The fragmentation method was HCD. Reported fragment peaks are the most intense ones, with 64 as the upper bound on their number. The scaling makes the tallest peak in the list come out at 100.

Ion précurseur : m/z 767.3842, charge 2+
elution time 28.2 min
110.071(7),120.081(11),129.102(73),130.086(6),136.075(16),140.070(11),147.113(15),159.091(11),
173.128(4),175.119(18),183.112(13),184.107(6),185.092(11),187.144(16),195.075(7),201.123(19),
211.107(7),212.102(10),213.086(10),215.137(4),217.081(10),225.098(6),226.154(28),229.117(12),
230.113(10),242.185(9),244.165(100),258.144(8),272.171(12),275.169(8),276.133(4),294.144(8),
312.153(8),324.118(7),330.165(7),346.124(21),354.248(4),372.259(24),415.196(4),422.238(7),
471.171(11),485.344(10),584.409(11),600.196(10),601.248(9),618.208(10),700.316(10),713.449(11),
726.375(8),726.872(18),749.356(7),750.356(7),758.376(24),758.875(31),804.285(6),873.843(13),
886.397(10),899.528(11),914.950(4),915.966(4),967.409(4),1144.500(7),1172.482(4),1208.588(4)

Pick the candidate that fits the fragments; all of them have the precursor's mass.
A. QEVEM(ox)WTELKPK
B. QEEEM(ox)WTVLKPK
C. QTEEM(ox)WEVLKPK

C = QTEEM(ox)WEVLKPK. b and y ions matched to peaks: 4 for A, 5 for B and 8 for C.

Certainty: confident
Marked peaks: 129.10 = y1-H2O+, 130.09 = y1-NH3+, 147.11 = y1+, 159.09 = W immonium, 212.10 = b2-H2O+, 213.09 = b2-NH3+, 226.15 = y2-H2O+, 230.11 = b2+, 244.17 = y2+, 354.25 = y3-H2O+, 372.26 = y3+, 415.20 = int WEV, 471.17 = b4-NH3+, 485.34 = y4+, 584.41 = y5+, 618.21 = b5-NH3+, 713.45 = y6+, 758.38 = p-H2O++, 758.88 = p-NH3++, 804.29 = b6-NH3+, 899.53 = y7+, 1144.50 = b9-H2O+